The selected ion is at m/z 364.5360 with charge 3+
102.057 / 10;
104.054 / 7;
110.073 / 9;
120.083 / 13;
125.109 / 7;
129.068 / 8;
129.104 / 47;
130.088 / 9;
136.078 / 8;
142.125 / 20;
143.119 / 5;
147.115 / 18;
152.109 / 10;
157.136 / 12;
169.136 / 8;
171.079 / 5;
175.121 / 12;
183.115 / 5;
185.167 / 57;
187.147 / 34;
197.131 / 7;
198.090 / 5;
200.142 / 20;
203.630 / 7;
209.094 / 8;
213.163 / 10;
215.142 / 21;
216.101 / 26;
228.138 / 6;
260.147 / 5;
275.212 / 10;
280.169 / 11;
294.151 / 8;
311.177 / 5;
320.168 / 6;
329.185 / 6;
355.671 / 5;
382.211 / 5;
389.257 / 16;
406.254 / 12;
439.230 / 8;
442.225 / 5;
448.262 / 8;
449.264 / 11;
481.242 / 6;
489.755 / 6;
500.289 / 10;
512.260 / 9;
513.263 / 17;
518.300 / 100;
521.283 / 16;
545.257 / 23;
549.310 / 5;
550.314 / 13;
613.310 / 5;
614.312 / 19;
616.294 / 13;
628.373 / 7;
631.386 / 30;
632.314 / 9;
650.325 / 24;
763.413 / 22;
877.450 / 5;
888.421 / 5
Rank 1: LTNLEDMKK (confidence 0.99)
Mods: none
Mass error: +15.5 ppm
Share of listed intensity explained: 33%
Backbone bonds with an ion: 8 of 8
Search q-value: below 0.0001
Order not shown by the fragments: none
Fragment assignments:
* 102.057 = Imm-E
* 104.054 = Imm-M
* 129.104 = y1-H2O
* 130.088 = y1-NH3
* 147.115 = y1
* 187.147 = a2
* 197.131 = b2-H2O
* 203.630 = y3^2+
* 215.142 = b2
* 275.212 = y2
* 311.177 = b3-H2O
* 329.185 = b3
* 382.211 = y6^2+
* 406.254 = y3
* 439.230 = y7^2+
* 481.242 = y8-NH3^2+
* 489.755 = y8^2+
* 521.283 = y4
* 632.314 = y5-H2O
* 650.325 = y5
* 763.413 = y6
* 877.450 = y7

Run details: Experimental condition: material: bacterial cells; medium: meat simulation medium; time: exponential growth phase. Cleavage enzyme: trypsin. Mass spectrometer Q Exactive HF-X, fragmentation HCD.